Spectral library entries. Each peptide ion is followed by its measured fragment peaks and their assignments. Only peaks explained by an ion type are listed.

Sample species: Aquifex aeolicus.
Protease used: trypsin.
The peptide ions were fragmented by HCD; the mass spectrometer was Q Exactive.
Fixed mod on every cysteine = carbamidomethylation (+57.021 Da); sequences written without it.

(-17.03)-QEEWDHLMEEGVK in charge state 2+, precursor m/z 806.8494
159.092 100 imm. W
241.081 20 b_2
246.181 34 y_2
303.203 69 y_3
432.244 39 y_4
471.739 49 y_8^2+
529.259 32 y_9^2+
561.288 32 y_5
622.290 37 y_10^2+
677.807 18 y_11-H2O^2+
692.328 70 y_6
797.844 48 parent-H2O^2+
893.375 19 a_7
921.373 75 b_7
942.471 68 y_8
1052.417 51 b_8
1057.501 65 y_9
1181.449 59 b_9
1310.506 30 b_10
1367.523 95 b_11
1438.587 16 a_12
1466.583 40 b_12
Confidence: high